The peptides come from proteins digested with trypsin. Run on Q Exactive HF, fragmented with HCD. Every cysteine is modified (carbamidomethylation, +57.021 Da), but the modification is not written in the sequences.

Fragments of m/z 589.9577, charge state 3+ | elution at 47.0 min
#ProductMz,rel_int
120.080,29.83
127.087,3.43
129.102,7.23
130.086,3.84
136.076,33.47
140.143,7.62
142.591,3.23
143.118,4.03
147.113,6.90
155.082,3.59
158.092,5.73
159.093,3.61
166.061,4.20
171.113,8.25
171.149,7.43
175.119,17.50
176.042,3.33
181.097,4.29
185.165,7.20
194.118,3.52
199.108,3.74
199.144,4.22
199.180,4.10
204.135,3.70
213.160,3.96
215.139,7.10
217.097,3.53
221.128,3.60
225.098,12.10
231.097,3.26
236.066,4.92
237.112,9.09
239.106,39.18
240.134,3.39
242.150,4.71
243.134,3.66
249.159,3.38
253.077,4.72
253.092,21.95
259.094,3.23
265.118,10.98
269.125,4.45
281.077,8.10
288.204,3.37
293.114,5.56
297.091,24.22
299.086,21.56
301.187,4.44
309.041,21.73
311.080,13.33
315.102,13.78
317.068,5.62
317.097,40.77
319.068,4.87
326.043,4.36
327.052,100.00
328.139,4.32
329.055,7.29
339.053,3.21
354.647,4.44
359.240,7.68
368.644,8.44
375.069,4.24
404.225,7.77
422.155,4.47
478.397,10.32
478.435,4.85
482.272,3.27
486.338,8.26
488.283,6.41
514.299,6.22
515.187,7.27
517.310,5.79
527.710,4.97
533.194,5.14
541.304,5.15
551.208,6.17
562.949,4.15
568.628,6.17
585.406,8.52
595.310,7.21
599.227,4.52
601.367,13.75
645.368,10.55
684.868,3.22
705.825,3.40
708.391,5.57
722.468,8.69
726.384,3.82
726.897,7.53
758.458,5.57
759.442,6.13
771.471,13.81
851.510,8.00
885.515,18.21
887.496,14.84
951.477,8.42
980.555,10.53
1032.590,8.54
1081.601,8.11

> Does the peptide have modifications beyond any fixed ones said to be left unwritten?
Yes, this peptide carries oxidation on M3.

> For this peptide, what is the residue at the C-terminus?
Arginine (R)

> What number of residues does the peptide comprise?
Its length is 15 residues.

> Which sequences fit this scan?
DHM[+15.9949]AQHFNGLLEIAR (high)

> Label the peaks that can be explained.
mz,ion
120.08,F immonium
158.09,y1-NH3
175.12,y1
225.10,a2
253.09,b2
301.19,y5^2
359.24,y3
368.64,b6^2
488.28,y4
527.71,b9^2
568.63,precursor-CH4SO^3
599.23,b5
601.37,y5
684.87,y12^2
771.47,y7
885.52,y8
1032.59,y9
Probably co-isolated: YEELQITAGR, charge 2, m/z 590.30; its peaks: b2 293.11, y4 404.23, b3 422.16, y5 517.31, y6 645.37, y8 887.50